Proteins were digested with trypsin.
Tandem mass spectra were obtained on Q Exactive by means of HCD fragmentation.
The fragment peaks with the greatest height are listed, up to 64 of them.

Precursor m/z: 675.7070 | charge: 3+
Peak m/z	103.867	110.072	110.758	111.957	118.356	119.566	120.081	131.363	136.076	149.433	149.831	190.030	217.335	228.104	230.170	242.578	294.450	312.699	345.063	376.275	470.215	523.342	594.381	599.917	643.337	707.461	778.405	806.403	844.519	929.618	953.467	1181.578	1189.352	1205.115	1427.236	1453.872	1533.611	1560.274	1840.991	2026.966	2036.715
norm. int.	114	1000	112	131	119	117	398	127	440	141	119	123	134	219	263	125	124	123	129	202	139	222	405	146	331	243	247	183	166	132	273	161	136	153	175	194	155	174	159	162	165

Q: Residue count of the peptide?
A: It has 14 residues.

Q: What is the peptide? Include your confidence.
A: [TMT6plex]-NNGAGYFVEHLAFK[TMT6plex] - secure

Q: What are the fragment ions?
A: 376.275 = y1 +K[TMT6plex]; 523.342 = y2 +F; 594.381 = y3 +A; 707.461 = y4 +L; 844.519 = y5 +H; 643.337 = b5; 806.403 = b6 +Y; 953.467 = b7 +F; 1181.578 = b9 +VE; 778.405 = a6; 110.072 = immonium H; 120.081 = immonium F; 136.076 = immonium Y; 230.170 = whole tag

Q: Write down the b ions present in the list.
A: b5, b6, b7 and b9.

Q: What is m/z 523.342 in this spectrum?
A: For m/z 523.342, the assignment is y2: the last 2 residues (FK), charge 1+.

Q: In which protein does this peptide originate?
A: Cytochrome b-c1 complex subunit 1, mitochondrial (UQCRC1, A0A5F9DIE5), residues 86 to 99.